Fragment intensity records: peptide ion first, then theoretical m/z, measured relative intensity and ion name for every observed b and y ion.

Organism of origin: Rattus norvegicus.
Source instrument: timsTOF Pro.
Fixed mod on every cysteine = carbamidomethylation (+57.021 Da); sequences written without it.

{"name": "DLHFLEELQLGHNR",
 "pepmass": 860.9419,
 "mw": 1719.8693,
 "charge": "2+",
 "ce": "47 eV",
 "ions": [[366.177, 640, "b3"], [426.221, 550, "y3"], [483.242, 770, "y4"], [513.246, 750, "b4"], [596.326, 780, "y5"], [626.330, 510, "b5"], [724.385, 500, "y6"], [755.372, 840, "b6"], [837.469, 820, "y7"], [884.415, 870, "b7"], [966.512, 90, "y8"], [997.499, 100, "b8"], [1095.554, 860, "y9"], [1125.557, 110, "b9"], [1208.638, 1000, "y10"], [1238.642, 470, "b10"], [1355.707, 390, "y11"]]}

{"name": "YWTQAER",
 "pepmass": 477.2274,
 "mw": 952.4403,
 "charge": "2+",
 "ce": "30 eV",
 "ions": [[304.162, 89, "y2"], [350.150, 164, "b2"], [375.199, 100, "y3"], [503.257, 306, "y4"], [604.305, 1000, "y5"], [650.293, 77, "b5"], [790.384, 216, "y6"]]}

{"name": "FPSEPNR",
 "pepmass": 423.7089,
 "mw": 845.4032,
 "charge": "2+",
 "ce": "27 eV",
 "ions": [[289.162, 471, "y2"], [386.215, 1000, "y3"], [461.203, 536, "b4"], [515.257, 621, "y4"], [602.289, 523, "y5"], [672.299, 294, "b6"], [699.342, 444, "y6"]]}

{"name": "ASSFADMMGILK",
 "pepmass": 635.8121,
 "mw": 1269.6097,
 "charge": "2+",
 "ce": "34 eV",
 "ions": [[430.302, 741, "y4"], [561.343, 250, "y5"], [579.241, 535, "b6"], [692.383, 414, "y6"], [710.281, 379, "b7"], [807.410, 767, "y7"], [878.447, 1000, "y8"], [1025.516, 78, "y9"], [1112.548, 698, "y10"], [1199.580, 457, "y11"]]}

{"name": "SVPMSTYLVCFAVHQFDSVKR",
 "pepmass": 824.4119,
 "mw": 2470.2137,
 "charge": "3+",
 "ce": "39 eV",
 "ions": [[502.233, 428, "b5"], [508.767, 867, "y8++"], [558.301, 1000, "y9++"], [604.341, 486, "y5"], [667.354, 676, "y11++"], [747.370, 791, "y12++"], [751.410, 524, "y6"], [853.446, 724, "y14++"], [879.468, 752, "y7"], [934.977, 971, "y15++"], [985.501, 657, "y16++"], [1029.017, 962, "y17++"], [1094.537, 419, "y18++"], [1143.064, 714, "y19++"], [1493.732, 514, "y12"]]}

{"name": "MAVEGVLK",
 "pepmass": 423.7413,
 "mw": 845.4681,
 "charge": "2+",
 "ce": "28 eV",
 "ions": [[260.197, 646, "y2"], [302.153, 345, "b3"], [416.287, 265, "y4"], [431.196, 265, "b4"], [545.329, 188, "y5"], [644.398, 982, "y6"], [715.435, 1000, "y7"]]}

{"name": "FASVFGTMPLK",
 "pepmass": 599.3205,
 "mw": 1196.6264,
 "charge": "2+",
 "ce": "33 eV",
 "ions": [[260.197, 1000, "y2"], [306.145, 556, "b3"], [589.338, 919, "y5"], [646.359, 414, "y6"], [793.428, 889, "y7"], [892.496, 101, "y8"], [979.528, 626, "y9"]]}

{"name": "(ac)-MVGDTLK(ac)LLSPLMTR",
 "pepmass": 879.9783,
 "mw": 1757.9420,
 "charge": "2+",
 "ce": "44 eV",
 "ions": [[617.344, 616, "y5"], [704.376, 737, "y6"], [817.460, 667, "y7"], [829.412, 869, "b7"], [930.544, 444, "y8"], [942.496, 1000, "b8"], [1055.581, 424, "b9"], [1142.613, 434, "b10"]]}

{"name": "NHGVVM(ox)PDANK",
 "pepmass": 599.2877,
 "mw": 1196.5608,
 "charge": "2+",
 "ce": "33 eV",
 "ions": [[252.109, 358, "b2"], [261.156, 226, "y2"], [309.131, 436, "b3"], [332.193, 603, "y3"], [408.199, 728, "b4"], [447.220, 335, "y4"], [507.267, 198, "b5"], [544.273, 875, "y5"], [654.303, 370, "b6"], [691.308, 327, "y6"], [790.376, 300, "y7"], [866.383, 222, "b8"], [889.445, 230, "y8"], [937.420, 78, "b9"], [946.466, 1000, "y9"]]}

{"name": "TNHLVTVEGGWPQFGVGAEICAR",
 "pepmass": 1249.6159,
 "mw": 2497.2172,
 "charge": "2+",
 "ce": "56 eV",
 "ions": [[353.157, 681, "b3"], [406.187, 826, "y3"], [466.241, 1000, "b4"], [519.271, 826, "y4"], [565.309, 985, "b5"], [648.313, 275, "y5"], [666.357, 855, "b6"], [765.425, 696, "b7"], [894.468, 594, "b8"], [951.489, 812, "b9"], [1008.511, 696, "b10"], [1079.530, 348, "y10"], [1194.590, 522, "b11"], [1207.589, 377, "y11"], [1419.702, 797, "b13"], [1547.742, 145, "y14"]]}

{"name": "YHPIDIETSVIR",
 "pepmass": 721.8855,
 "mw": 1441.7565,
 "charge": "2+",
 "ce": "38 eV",
 "ions": [[301.130, 919, "b2"], [511.266, 500, "b4"], [704.394, 500, "y6"], [868.420, 645, "b7"], [932.505, 774, "y8"], [1045.589, 791, "y9"], [1142.642, 1000, "y10"]]}